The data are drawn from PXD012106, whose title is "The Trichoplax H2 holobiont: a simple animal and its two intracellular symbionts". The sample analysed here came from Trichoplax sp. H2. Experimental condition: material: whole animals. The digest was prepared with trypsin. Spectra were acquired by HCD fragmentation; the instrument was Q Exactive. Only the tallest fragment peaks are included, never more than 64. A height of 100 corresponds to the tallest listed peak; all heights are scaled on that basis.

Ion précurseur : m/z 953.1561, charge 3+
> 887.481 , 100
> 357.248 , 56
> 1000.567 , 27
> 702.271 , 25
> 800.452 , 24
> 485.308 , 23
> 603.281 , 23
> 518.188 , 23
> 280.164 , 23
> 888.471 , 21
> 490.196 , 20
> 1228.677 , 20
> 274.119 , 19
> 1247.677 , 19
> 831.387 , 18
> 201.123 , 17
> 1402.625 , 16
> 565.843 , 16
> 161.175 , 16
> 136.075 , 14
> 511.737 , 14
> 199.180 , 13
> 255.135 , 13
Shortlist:
1. NLM(+15.99)DLIDLVPSLC(+57.02)EDLLSSIDQPLK, 90%
Modifications: oxidation on M3 and carbamidomethylation on C13; Theoretical neutral mass: 2856.4500 Da; Explained intensity: 67%; Backbone bonds with an ion: 9 of 24; Source protein: F-actin-capping protein subunit beta (TRIADDRAFT_64014, B3RZI5); Precursor neutral mass: 2856.446 Da
Identified fragments: internal SL (201.123) | y3 (357.248) | y4 (485.308) | b4 (490.196) | internal LC(+57.02)ED (518.188) | b5 (603.281) | internal PSLC(+57.02)ED (702.271) | y7 (800.452) | b7 (831.387) | y8 (887.481) | y9 (1000.567) | y11 (1228.677)